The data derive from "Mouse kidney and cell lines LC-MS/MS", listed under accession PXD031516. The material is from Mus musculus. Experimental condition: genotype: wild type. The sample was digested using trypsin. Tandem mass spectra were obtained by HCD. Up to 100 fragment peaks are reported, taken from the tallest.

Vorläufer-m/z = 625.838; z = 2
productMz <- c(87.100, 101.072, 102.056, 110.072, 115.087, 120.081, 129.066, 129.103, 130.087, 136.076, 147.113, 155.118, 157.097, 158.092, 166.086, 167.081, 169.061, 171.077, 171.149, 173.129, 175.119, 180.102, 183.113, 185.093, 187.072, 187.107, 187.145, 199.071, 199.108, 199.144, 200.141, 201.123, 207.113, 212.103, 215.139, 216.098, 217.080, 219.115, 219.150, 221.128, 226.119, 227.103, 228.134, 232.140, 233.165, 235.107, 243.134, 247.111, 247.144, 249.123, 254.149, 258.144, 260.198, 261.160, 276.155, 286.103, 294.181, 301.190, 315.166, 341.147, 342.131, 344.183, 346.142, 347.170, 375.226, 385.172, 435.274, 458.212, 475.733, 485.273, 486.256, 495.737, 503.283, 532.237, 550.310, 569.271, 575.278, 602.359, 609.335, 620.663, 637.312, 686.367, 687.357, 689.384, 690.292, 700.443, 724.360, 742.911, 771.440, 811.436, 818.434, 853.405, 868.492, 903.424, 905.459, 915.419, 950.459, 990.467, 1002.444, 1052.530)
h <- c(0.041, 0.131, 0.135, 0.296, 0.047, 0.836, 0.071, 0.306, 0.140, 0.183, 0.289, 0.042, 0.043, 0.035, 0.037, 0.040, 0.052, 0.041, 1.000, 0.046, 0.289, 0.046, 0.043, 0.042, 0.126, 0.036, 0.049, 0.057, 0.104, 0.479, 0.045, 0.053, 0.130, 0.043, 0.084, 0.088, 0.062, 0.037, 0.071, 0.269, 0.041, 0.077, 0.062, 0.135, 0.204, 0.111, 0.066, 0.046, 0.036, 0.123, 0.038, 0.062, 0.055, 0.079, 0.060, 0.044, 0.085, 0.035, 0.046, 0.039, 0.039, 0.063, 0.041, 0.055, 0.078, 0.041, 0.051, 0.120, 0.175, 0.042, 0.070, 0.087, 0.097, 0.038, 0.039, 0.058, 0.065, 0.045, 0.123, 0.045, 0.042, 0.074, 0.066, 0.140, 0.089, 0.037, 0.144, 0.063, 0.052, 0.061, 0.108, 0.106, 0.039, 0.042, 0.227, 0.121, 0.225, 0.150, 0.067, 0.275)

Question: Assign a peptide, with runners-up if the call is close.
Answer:
1. VVFSESVQVEK | 99%

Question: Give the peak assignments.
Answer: 101.072 is Q immonium, 102.056 is E immonium, 120.081 is F immonium, 129.103 is y1-H2O, 130.087 is y1-NH3, 147.113 is y1, 171.149 is a2, 199.144 is b2, 258.144 is y2-H2O, 276.155 is y2, 315.166 is int. SVQ, 375.226 is y3, 485.273 is y4-H2O, 486.256 is y4-NH3, 503.283 is y4, 689.384 is y6, 818.434 is y7, 905.459 is y8, 1052.530 is y9

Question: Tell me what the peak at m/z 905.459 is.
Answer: The ion y8 accounts for m/z 905.459: the last 8 residues (SESVQVEK), charge 1+.

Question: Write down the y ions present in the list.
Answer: y1, y2, y3, y4, y6, y7, y8 and y9.